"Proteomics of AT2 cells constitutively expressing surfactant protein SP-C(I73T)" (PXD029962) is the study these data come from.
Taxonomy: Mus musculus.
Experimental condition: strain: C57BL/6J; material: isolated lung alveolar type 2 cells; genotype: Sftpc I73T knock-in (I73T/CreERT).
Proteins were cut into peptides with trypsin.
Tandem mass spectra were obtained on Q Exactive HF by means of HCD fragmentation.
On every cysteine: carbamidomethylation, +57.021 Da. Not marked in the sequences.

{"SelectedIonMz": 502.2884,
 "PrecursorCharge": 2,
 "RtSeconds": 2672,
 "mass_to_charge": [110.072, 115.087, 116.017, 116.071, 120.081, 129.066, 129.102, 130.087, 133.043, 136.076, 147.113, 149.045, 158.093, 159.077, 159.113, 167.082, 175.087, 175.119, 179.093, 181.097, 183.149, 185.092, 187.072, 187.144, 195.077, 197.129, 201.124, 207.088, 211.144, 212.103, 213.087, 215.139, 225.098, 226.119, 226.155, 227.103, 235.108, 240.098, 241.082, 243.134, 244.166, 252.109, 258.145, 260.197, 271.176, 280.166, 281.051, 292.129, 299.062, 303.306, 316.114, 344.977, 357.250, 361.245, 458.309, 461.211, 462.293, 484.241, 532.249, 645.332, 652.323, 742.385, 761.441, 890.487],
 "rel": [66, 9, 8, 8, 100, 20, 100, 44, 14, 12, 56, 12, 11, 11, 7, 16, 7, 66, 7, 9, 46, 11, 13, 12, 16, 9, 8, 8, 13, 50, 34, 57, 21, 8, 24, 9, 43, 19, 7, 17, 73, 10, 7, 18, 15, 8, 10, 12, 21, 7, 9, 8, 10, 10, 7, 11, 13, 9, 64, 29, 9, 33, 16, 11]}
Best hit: IEGEITTLK - secure, 99%
Modified residues: none | Elemental formula: C44H78N10O16 | Monoisotopic mass: 1002.5597 Da | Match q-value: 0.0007 | From protein: Forkhead-associated domain-containing protein 1 (Fhad1, A6PWD2) | Position in protein: 925-933 | Species: Mus musculus | Order not shown by the fragments: G3-I5
Labelled peaks:
m/z 129.102: y1-18
m/z 130.087: y1-17
m/z 147.113: y1
m/z 215.139: a2
m/z 243.134: b2
m/z 260.197: y2
m/z 361.245: y3
m/z 462.293: y4
m/z 761.441: y7
m/z 890.487: y8